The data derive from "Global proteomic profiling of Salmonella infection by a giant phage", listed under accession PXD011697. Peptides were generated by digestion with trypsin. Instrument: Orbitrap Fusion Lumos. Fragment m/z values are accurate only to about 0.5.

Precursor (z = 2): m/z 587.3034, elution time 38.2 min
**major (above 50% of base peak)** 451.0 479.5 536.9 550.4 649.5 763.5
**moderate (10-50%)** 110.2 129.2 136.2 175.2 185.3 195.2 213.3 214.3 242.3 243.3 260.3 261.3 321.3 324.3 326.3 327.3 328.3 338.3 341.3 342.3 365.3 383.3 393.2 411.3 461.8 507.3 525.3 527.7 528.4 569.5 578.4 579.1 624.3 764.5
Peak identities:
175.2: y1 +R
338.3: y2 +Y
550.4: y4 +VI
649.5: y5 +V
763.5: y6 +N
479.5: y8++ +GH
536.9: y9++ +N(+0.98)
411.3: b4
525.3: b5 +N
624.3: b6 +V
393.2: b4-H2O
507.3: b5-H2O
383.3: a4
451.0: y7++ or y3
578.4: parent-H2O++
110.2: imm(H)
136.2: imm(Y)
764.5: y6 13C
Sequence: TN(+0.98)GHNVVIYR [confident, 98%]
Modifications: deamidation on N2
Calculated mass: 1172.5938 Da
Error: -1.3 ppm
Matched intensity: 64%
Cleavages seen: 7 of 9
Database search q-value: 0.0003
Order not fixed by the main ion series: G3-H4, V7-I8